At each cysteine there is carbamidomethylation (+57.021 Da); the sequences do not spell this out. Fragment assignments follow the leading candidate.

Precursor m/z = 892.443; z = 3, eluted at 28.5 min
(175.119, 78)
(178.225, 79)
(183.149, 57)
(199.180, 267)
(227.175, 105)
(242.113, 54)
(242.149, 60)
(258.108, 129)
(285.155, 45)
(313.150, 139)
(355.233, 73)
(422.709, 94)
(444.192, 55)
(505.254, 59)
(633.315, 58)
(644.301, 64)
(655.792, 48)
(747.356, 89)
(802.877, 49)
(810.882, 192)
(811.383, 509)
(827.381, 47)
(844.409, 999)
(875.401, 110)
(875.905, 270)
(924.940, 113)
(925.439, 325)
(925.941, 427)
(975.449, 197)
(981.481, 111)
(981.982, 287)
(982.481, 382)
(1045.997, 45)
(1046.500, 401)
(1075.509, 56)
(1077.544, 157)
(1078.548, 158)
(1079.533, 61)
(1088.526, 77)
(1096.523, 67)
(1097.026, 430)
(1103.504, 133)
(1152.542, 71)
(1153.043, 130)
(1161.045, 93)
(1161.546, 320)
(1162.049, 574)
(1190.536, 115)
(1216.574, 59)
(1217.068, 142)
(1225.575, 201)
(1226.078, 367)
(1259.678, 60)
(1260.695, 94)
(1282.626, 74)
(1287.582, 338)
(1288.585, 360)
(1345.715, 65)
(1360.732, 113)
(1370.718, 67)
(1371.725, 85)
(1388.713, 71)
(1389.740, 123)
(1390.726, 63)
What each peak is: [(175.119, "y1"), (505.254, "y4"), (633.315, "y5"), (747.356, "y6"), (844.409, "y7"), (422.709, "y7^2"), (975.449, "y8"), (1103.504, "y10"), (1190.536, "y11"), (1287.582, "y12"), (644.301, "y12^2"), (875.401, "y16^2"), (924.940, "y17^2"), (981.481, "y18^2"), (1045.997, "y19^2"), (1096.523, "y20^2"), (1161.045, "y21^2"), (227.175, "b2"), (355.233, "b3"), (1077.544, "b9"), (1388.713, "b12"), (827.381, "y7-NH3"), (1152.542, "y21-NH3^2"), (1216.574, "y22-NH3^2"), (1370.718, "b12-H2O"), (199.180, "a2"), (1360.732, "a12"), (242.113, "internal PSG"), (313.150, "internal PSGA"), (444.192, "internal PSGAM"), (1078.548, "b9 isotope"), (1153.043, "y21-NH3^2 isotope"), (1217.068, "y22-NH3^2 isotope"), (1288.585, "y12 isotope"), (1371.725, "b12-H2O isotope")]
First choice: LLQETELVEPLTPSGAMPNQAQMR and a sodium ion in place of a proton (+21.982 Da), position not fixed by the fragments
Chance of being right: 90%
Source protein: Receptor tyrosine-protein kinase erbB-2 (ERBB2, P04626)

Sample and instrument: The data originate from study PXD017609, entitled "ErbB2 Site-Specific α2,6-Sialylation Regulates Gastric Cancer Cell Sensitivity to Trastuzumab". This sample is of Homo sapiens origin. Sample details: material: ErbB2 immunoprecipitate, gel band. Enzymatic digestion was performed using trypsin. Fragmentation by HCD; spectra measured on Orbitrap Fusion.